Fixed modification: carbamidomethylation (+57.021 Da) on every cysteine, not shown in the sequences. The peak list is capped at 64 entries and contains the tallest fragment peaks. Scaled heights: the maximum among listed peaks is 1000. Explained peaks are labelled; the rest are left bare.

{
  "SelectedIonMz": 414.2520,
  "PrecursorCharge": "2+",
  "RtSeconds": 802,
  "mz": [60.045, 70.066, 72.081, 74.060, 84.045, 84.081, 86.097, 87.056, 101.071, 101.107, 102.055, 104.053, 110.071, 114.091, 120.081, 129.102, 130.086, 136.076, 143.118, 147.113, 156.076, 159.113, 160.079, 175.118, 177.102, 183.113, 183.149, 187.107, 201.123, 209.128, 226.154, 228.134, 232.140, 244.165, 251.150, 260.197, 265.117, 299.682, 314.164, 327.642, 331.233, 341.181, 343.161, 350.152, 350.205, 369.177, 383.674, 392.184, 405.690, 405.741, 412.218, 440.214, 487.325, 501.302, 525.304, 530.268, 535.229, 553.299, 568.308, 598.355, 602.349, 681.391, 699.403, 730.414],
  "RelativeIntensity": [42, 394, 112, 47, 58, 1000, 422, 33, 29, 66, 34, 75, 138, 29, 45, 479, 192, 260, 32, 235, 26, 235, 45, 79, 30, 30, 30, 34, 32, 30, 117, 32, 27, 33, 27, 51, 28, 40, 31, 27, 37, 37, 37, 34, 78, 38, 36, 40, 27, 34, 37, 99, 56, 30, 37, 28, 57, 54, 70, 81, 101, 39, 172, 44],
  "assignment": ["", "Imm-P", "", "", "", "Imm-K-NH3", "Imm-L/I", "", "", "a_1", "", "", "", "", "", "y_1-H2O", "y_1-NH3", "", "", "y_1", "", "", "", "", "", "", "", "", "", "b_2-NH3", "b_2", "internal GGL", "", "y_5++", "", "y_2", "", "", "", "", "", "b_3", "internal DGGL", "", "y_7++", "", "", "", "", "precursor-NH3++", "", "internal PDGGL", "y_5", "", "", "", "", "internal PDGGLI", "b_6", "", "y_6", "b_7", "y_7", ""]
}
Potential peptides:
1) KPDGGLIK [secure]
PTMs: none
Chemical formula: C37H66N10O11
Share of listed intensity explained: 64%
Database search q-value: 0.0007
From protein: CCNL (MEDL_19363, A0A8S3RDD5)
Observed mass: 826.489 Da
Residues the ladder does not order: G4-L6

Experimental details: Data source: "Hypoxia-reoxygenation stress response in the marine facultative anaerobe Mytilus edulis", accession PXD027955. Taxonomy: Mytilus edulis. Conditions of this sample: material: digestive gland mitochondria; extract: phosphoprotein enrichment; treatment: hypoxia-reoxygenation (10 min anoxia, 15 min reoxygenation). Enzymatic digestion was performed using trypsin. The mass spectrometer was Q Exactive.